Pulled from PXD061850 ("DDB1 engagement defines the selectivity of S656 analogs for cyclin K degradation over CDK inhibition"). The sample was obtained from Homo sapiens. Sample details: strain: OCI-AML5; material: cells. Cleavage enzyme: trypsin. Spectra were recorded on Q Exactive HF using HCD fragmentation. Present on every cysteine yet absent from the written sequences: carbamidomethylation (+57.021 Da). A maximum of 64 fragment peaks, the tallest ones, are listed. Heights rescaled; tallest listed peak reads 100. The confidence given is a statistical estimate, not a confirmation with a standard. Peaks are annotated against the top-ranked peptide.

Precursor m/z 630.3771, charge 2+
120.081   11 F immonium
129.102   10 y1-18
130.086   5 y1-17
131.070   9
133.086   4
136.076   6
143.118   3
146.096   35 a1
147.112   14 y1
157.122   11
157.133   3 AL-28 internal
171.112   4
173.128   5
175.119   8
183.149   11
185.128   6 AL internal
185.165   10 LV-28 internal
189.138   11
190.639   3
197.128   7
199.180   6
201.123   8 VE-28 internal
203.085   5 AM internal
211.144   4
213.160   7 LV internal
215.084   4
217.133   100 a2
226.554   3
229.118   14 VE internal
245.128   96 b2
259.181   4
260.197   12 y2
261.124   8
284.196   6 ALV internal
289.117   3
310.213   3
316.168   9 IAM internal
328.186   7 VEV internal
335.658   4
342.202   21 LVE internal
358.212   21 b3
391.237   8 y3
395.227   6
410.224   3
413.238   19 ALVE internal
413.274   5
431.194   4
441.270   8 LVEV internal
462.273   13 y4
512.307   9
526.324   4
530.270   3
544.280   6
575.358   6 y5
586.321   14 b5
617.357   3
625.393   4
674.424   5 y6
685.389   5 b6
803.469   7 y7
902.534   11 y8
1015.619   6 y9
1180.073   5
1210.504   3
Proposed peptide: (+26)-FALVEVIAMIK
Probability: 85%
Alternatives: anything else 15%
Theoretical neutral mass: 1258.7359 Da
Error: +3.0 ppm
Intensity explained: 74%
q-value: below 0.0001
Protein match: Cytoplasmic FMR1-interacting protein 1 (CYFIP1, Q7L576)
Observed mass: 1258.740 Da
Order taken from the database: F1-A2